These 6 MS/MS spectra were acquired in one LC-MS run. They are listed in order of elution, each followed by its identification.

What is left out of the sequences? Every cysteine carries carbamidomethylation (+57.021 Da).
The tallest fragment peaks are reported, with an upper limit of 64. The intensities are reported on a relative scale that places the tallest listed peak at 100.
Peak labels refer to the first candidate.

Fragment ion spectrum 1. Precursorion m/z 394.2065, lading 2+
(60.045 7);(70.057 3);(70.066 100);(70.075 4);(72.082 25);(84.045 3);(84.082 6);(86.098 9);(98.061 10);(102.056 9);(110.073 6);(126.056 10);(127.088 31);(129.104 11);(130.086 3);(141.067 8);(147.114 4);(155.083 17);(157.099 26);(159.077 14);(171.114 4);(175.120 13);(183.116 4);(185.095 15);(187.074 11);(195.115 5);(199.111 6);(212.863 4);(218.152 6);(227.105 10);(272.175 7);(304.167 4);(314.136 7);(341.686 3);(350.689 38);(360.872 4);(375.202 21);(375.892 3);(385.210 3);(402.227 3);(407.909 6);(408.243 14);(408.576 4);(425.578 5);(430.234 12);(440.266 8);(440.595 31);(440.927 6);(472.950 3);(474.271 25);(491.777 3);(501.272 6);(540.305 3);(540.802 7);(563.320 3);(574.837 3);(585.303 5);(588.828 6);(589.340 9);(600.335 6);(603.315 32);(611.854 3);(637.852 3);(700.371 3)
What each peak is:
175.120	y1
304.167	y2
375.202	y3
474.271	y4
603.315	y5
700.371	y6
350.689	y6²⁺
185.095	b2
314.136	b3
585.303	y5-H2O
341.686	y6-H2O²⁺
60.045	a1
157.099	a2
171.114	internal VA
199.111	internal PE-CO
227.105	internal PE
70.066	immonium P
72.082	immonium V
84.045	immonium E-H2O
102.056	immonium E
Best candidate: SPEVAER, 99%
Modified residues: none | Theoretical neutral mass: 786.3872 Da

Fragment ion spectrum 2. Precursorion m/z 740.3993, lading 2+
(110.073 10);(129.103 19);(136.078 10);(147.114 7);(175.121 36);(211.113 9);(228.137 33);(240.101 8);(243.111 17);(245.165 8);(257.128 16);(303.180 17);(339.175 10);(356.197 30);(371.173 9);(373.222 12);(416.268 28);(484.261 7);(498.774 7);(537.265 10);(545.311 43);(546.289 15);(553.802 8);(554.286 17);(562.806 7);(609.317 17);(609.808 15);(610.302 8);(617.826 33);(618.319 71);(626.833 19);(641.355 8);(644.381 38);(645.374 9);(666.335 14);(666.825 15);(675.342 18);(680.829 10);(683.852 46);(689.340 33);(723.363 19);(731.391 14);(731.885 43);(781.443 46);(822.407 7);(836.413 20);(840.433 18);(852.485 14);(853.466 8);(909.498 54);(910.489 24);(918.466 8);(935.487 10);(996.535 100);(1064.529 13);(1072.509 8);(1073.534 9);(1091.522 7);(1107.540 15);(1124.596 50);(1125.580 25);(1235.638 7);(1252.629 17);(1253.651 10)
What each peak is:
175.121	y1
303.180	y2
416.268	y3
545.311	y4
644.381	y5
781.443	y6
852.485	y7
909.498	y8
996.535	y9
498.774	y9²⁺
1124.596	y10
562.806	y10²⁺
626.833	y11²⁺
683.852	y12²⁺
228.137	b2
356.197	b3
484.261	b4
836.413	b8
935.487	b9
1064.529	b10
553.802	y10-H2O²⁺
554.286	y10-NH3²⁺
1235.638	y11-NH3
617.826	y11-H2O²⁺
618.319	y11-NH3²⁺
675.342	y12-NH3²⁺
211.113	b2-NH3
339.175	b3-NH3
610.302	b6-H2O
918.466	b9-NH3
731.391	prec-H2O²⁺
731.885	prec-NH3²⁺
243.111	internal NQ
257.128	internal QQ
371.173	internal NQQ
110.073	immonium H
Best candidate: INQQSGAHVELQR, 99%
Modified residues: none | Theoretical neutral mass: 1478.7590 Da

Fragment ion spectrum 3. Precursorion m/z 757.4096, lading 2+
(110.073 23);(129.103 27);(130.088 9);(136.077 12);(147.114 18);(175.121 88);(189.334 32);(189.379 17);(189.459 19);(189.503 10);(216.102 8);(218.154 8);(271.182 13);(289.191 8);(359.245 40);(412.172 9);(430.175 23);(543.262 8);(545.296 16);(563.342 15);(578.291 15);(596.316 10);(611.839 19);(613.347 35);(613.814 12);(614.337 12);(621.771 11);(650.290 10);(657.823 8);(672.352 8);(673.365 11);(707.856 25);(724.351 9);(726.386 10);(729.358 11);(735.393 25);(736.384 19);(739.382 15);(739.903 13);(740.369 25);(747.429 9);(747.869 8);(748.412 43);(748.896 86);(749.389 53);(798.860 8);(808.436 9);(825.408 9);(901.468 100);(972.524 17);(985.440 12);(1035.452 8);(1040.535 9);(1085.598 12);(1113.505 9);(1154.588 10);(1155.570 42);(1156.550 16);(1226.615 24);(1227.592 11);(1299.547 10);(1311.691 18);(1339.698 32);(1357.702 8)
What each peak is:
175.121	y1
359.245	y3
673.365	y7
901.468	y9
672.352	y13²⁺
613.347	b6
1155.570	b12
578.291	b12²⁺
1226.615	b13
613.814	b13²⁺
1339.698	b14
271.182	y2-NH3
1040.535	y10-NH3
1154.588	y11-NH3
596.316	b6-NH3
1311.691	a14
748.412	prec-H2O²⁺
748.896	prec-NH3²⁺
Best candidate: IGTANRPMGAGEALR, 99%
Modified residues: none | Theoretical neutral mass: 1512.7831 Da

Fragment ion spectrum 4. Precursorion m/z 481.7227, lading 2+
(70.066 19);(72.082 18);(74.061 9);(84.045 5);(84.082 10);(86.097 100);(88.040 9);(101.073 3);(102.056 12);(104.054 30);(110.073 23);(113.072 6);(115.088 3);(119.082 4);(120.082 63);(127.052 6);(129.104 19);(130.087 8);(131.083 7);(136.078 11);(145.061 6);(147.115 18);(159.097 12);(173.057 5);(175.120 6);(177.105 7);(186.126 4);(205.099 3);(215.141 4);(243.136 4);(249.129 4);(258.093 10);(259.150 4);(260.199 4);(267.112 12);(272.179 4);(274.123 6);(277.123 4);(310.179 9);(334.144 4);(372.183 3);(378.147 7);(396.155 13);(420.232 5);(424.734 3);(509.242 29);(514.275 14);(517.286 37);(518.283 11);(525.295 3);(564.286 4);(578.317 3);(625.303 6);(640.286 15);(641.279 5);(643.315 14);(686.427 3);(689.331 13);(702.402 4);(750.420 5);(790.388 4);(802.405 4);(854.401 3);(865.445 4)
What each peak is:
147.115	y1
310.179	y2
514.275	y4
643.315	y5
790.388	y6
173.057	b2
129.104	y1-H2O
130.087	y1-NH3
249.129	y4-NH3²⁺
625.303	y5-H2O
88.040	a1
145.061	a2
334.144	internal GFE
84.045	immonium E-H2O
84.082	immonium K-NH3
102.056	immonium E
120.082	immonium F
136.078	immonium Y
Best candidate: DGFEGFYK, 90%
Modified residues: none | Theoretical neutral mass: 961.4181 Da

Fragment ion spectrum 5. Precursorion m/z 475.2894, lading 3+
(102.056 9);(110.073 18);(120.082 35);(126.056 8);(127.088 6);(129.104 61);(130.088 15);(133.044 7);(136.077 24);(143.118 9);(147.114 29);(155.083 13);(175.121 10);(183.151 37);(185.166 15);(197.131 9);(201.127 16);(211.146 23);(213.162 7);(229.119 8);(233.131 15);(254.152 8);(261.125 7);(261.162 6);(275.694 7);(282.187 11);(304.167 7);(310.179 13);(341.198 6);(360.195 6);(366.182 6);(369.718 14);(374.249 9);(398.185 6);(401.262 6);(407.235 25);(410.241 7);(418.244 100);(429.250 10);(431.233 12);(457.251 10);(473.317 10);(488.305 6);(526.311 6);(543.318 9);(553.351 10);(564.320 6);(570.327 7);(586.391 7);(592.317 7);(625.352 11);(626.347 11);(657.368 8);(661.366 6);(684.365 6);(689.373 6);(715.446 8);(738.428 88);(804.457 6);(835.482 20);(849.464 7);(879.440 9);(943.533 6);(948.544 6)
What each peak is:
147.114	y1
261.162	y2
374.249	y3
473.317	y4
586.391	y5
715.446	y6
943.533	y8
129.104	y1-H2O
130.088	y1-NH3
211.146	b2-NH3
102.056	immonium E
Best candidate: VKPGVPMEIVLNK, 90%
Modified residues: none | Theoretical neutral mass: 1422.8269 Da

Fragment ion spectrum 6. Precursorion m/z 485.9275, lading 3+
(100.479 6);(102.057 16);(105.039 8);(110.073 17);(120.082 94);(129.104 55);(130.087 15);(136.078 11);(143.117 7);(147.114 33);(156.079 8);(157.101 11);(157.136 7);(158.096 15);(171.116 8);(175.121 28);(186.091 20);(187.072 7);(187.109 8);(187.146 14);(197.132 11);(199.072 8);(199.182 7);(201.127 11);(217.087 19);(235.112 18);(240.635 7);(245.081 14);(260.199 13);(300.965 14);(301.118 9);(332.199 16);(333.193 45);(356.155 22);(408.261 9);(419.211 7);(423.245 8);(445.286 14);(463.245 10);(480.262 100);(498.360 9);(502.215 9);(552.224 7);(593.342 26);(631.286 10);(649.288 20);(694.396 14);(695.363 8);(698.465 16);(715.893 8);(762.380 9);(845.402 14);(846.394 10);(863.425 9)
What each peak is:
175.121	y1
333.193	y3
480.262	y4
240.635	y4²⁺
593.342	y5
694.396	y6
245.081	b2
649.288	b5
762.380	b6
863.425	b7
158.096	y1-NH3
631.286	b5-H2O
846.394	b7-NH3
217.087	a2
102.057	immonium E
120.082	immonium F
Best candidate: DEEKFITIFGTR, 99%
Modified residues: none | Theoretical neutral mass: 1454.7405 Da

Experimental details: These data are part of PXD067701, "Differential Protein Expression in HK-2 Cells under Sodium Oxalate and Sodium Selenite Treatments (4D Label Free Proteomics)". organism=Homo sapiens. Sample conditions: strain: HK-2; material: cells. Cleaved with trypsin. Acquisition details: instrument Q Exactive, fragmentation HCD.